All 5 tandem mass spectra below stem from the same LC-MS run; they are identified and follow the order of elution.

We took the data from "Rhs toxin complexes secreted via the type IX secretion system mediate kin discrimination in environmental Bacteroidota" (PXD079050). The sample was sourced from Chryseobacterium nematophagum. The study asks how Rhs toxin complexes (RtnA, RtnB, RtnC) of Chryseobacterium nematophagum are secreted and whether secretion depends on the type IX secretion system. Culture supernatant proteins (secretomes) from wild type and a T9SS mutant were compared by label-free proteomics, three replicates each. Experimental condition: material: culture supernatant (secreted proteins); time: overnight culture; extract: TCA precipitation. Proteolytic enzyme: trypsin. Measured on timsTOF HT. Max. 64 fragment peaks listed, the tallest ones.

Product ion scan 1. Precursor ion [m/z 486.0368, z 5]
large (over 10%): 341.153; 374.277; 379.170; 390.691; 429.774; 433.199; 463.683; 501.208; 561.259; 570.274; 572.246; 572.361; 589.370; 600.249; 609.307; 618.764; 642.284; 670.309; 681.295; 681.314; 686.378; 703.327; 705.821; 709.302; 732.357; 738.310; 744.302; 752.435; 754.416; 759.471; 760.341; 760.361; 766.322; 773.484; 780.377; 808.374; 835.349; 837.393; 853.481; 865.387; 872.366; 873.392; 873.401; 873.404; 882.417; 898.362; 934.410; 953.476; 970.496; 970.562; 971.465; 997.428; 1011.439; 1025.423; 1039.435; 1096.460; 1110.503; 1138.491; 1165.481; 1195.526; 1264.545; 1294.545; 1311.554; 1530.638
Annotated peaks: 374.277 -> y3, 589.370 -> y5, 752.435 -> y6, 853.481 -> y7, 971.465 -> y18(2+), 808.374 -> b8, 865.387 -> b9, 433.199 -> b9(2+), 1025.423 -> b10, 1138.491 -> b11, 1195.526 -> b12, 705.821 -> b15(2+), 642.284 -> b19(3+), 1264.545 -> b13-18, 780.377 -> a8, 997.428 -> a10
Assignment: VGGDRDAHGC(cam)IGSAGYTYSQVKK (confidence 99%)
Modifications: carbamidomethylation on C10 | Elemental formula: C102H160N32O35S | Calculated mass: 2425.1445 Da | Order not fixed by the main ion series: V1-R5, D6-H8, S13-G15, V21-K23

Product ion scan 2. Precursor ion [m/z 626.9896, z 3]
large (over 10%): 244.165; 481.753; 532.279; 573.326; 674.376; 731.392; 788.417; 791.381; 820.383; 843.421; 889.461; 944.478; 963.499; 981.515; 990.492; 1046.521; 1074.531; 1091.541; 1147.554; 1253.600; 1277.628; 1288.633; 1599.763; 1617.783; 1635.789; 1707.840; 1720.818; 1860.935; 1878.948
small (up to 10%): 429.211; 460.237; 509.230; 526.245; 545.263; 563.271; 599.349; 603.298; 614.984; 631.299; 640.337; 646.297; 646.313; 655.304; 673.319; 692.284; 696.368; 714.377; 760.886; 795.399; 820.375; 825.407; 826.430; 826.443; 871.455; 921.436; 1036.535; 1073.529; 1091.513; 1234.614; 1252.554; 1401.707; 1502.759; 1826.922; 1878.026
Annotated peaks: 244.165 -> y2, 460.237 -> y4, 573.326 -> y5, 674.376 -> y6, 731.392 -> y7, 788.417 -> y8, 889.461 -> y9, 1036.535 -> y10, 599.349 -> b6, 714.377 -> b7, 843.421 -> b8, 990.492 -> b9, 1091.541 -> b10, 603.298 -> b12(2+), 760.886 -> b15(2+), 1635.789 -> b16, 871.455 -> y9-18, 1147.554 -> y11-18, 696.368 -> b7-18, 825.407 -> b8-18, 1073.529 -> b10-18, 1074.531 -> b10-17, 1288.633 -> b13-18, 1401.707 -> b14-18, 1502.759 -> b15-18, 1617.783 -> b16-18, 1878.948 -> p
Assignment: GLKKDGDEFTGGTITDPK (confidence 99%)
Modifications: none | Elemental formula: C81H131N21O30 | Calculated mass: 1877.9371 Da | Source protein: DUF2147 domain-containing protein (D1631_06540, A0A3M7L9J9) | Order not fixed by the main ion series: G1-G6, P17-K18

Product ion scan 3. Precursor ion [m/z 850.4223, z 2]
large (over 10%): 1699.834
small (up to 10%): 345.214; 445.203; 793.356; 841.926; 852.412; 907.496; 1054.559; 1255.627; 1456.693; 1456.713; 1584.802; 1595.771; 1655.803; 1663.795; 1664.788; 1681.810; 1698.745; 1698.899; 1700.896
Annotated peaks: 345.214 -> y3, 907.496 -> y8, 1054.559 -> y9, 1255.627 -> y11, 1456.713 -> y13, 1584.802 -> y14, 445.203 -> b4, 793.356 -> b7, 1456.693 -> b13, 1699.834 -> p
Assignment: DKNSSNFFNTSLTPK (confidence 90%)
Modifications: none | Elemental formula: C74H114N20O26 | Calculated mass: 1698.8213 Da | Source protein: TonB-dependent receptor (D1632_12670, A0A3M7L8W3) | Order not fixed by the main ion series: N3-S4, S5-N6, F8-L12, P14-K15

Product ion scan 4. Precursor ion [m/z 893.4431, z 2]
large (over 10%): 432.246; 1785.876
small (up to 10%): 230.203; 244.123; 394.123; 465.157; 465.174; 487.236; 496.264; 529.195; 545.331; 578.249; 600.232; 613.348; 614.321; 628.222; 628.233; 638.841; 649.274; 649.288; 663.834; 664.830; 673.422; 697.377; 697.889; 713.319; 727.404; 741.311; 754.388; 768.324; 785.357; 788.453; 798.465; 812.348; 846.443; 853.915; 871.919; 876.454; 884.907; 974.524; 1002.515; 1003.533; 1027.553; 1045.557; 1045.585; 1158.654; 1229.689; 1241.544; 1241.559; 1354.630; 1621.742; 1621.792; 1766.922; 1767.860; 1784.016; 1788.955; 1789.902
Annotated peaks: 432.246 -> y4, 545.331 -> y5, 673.422 -> y6, 788.453 -> y7, 974.524 -> y8, 1045.557 -> y9, 1158.654 -> y10, 1229.689 -> y11, 754.388 -> y13(2+), 394.123 -> b3, 628.222 -> b5, 741.311 -> b6, 812.348 -> b7, 1241.544 -> b10, 1354.630 -> b11, 1027.553 -> y9-18, 1621.742 -> b14-18, 600.232 -> a5, 1785.876 -> p
Assignment: YDDYALAWDKIPSTK (confidence 99%)
Modifications: none | Elemental formula: C83H120N18O26 | Calculated mass: 1784.8621 Da | Order not fixed by the main ion series: Y1-D2, P12-K15

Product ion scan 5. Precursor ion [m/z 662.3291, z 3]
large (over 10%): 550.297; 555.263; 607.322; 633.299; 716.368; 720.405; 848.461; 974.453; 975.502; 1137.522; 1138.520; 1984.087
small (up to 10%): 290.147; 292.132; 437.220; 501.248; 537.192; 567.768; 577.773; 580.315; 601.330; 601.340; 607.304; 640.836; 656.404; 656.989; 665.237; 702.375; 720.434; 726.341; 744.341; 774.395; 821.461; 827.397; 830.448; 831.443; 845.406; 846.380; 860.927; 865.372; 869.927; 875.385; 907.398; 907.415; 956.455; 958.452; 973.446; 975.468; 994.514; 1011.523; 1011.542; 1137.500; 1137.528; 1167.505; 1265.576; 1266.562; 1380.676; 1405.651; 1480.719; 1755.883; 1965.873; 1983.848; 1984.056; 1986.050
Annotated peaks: 290.147 -> y2, 437.220 -> y3, 550.297 -> y4, 607.322 -> y5, 720.405 -> y6, 848.461 -> y7, 1011.523 -> y8, 601.340 -> b5, 716.368 -> b6, 845.406 -> b7, 974.453 -> b8, 1137.522 -> b9, 1265.576 -> b10, 633.299 -> b10(2+), 830.448 -> y7-18, 831.443 -> y7-17, 994.514 -> y8-17, 1480.719 -> y12-17, 827.397 -> b7-18, 956.455 -> b8-18, 292.132 -> internal-YQ, 1138.520 -> b9 isotope
Assignment: VMKEIDEEYQLGLFDR (confidence 99%)
Modifications: none | Elemental formula: C88H137N21O29S | Calculated mass: 1983.9612 Da | Source protein: ABC transporter ATPase (D1632_01070, A0A3M7LET6) | Order not fixed by the main ion series: V1-I5, D15-R16